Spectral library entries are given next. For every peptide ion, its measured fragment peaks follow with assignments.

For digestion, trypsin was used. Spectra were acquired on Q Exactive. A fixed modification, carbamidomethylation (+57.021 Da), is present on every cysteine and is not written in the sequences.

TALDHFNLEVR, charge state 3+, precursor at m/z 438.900
101.071 16
104.053 20
110.072 28 imm. H
120.081 100 imm. F
129.103 17
130.087 7
136.076 18
145.097 34 a2+
147.113 15
167.082 18
169.134 10
172.116 10
173.093 8 b2+
173.129 31
175.119 16 y1+
185.092 12
187.145 8
197.129 7
201.124 12
203.103 9
207.113 14
211.144 5
215.139 6
217.137 30
225.099 6
233.096 12
233.128 5
234.145 17
242.150 6
245.131 5
253.093 13
260.197 7
261.090 5
261.123 5
274.188 32 y2+
294.182 11
311.140 8
325.187 11
333.213 6
366.178 10 int LDH
387.272 10
397.210 6
403.231 6 y3+
489.305 7
494.262 27
504.319 19
516.316 8 y4+
524.331 50
614.367 8
615.354 17
615.428 5
621.347 7
630.359 35 y5+
639.358 35
641.329 6
722.396 16
728.363 8
740.407 48
745.466 6
777.426 65 y6+
914.480 31 y7+
1029.511 13 y8+
1124.586 7 y9-H2O+
1213.632 5 y10+
P(correct): 0.99